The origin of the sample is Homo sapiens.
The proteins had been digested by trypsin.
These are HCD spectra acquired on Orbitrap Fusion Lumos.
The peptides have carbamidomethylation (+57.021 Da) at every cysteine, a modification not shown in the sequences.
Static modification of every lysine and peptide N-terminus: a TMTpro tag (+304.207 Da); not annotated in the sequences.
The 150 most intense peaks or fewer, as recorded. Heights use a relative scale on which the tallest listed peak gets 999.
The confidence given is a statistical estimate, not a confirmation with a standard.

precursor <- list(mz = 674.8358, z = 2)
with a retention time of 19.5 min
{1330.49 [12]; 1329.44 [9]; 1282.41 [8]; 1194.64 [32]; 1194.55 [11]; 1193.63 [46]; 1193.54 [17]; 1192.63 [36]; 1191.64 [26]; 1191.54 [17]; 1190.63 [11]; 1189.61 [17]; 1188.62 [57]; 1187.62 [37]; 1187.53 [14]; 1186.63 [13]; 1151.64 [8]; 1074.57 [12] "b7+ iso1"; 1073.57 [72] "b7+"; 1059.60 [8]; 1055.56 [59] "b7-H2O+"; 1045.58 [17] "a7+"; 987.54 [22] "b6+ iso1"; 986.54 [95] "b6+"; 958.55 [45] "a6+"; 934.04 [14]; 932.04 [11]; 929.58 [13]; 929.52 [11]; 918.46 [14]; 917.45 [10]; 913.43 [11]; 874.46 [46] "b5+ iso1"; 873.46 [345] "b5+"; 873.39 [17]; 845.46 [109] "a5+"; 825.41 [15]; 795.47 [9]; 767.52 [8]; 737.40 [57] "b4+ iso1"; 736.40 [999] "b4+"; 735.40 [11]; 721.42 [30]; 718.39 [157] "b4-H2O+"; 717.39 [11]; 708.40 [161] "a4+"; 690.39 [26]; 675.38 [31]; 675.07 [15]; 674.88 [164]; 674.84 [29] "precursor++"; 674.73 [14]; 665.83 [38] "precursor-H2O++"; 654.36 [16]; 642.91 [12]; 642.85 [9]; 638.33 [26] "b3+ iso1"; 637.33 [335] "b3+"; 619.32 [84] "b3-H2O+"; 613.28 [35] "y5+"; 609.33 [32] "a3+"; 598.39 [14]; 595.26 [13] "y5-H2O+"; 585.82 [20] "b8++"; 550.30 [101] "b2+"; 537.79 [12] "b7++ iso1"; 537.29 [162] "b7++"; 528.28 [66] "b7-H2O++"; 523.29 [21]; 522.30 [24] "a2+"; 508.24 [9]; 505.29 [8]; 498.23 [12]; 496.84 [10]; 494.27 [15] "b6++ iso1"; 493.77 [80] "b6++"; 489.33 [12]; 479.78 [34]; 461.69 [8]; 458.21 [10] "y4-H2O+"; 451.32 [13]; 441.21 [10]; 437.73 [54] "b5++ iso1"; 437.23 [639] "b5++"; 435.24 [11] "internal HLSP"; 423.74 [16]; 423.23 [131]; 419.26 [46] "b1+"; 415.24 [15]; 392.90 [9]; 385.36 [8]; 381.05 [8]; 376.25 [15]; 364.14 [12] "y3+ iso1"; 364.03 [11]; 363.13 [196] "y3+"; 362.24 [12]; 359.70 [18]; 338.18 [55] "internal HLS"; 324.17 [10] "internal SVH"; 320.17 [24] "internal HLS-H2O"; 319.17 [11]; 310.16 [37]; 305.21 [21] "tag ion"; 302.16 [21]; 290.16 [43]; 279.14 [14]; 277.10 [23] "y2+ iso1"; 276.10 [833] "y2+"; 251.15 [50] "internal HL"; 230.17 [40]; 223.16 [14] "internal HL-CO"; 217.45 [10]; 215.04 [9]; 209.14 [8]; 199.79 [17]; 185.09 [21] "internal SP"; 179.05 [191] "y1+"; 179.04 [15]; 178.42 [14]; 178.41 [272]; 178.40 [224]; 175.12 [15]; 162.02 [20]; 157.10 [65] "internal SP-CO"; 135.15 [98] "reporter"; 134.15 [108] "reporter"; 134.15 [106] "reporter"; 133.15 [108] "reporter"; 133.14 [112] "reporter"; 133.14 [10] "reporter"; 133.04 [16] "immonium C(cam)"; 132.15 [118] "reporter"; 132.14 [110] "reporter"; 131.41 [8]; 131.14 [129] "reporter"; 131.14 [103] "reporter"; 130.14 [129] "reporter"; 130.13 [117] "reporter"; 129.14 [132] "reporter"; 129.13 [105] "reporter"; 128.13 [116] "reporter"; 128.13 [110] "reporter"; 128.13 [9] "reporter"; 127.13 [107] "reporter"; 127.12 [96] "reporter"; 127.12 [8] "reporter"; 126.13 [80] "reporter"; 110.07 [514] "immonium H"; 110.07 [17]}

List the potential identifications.
#1 NMSVHLSPC (99%)

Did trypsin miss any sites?
None present.

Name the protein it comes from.
Small ribosomal subunit protein uS17 (RPS11, P62280), residues 108 to 116.

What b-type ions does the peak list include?
b1, b2, b3, b4, b5, b6, b7 and b8.